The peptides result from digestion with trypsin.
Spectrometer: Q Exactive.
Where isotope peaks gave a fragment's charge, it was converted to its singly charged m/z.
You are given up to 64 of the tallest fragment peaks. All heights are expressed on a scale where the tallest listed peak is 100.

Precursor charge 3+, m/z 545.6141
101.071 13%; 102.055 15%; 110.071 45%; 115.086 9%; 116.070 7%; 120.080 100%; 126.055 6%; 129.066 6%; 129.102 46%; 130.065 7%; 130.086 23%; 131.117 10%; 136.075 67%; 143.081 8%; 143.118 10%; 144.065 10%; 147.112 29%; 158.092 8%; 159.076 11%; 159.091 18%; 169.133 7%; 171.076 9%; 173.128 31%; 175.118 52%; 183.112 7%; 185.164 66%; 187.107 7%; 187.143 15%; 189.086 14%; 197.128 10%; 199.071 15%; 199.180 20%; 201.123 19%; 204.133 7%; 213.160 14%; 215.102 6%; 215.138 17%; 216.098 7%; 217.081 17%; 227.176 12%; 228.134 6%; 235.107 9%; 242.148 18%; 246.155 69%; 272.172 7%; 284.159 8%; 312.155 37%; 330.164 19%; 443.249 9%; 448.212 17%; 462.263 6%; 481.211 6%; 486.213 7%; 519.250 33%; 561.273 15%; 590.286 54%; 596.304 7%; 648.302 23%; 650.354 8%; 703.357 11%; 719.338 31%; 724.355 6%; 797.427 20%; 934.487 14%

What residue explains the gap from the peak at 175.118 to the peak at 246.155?
The spacing comes out at 71.037. That corresponds to alanine (A), residue mass 71.037.

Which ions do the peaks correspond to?
158.092 = y1-NH3; 175.118 = y1; 189.086 = a2; 199.071 = b2-H2O; 216.098 = y4-NH3(2+); 217.081 = b2; 246.155 = y2; 312.155 = b3-H2O; 330.164 = b3; 443.249 = b4; 448.212 = y4; 519.250 = y5; 590.286 = y6

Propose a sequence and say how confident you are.
DTLLVDSSTIAASDAR
Confidence: 99%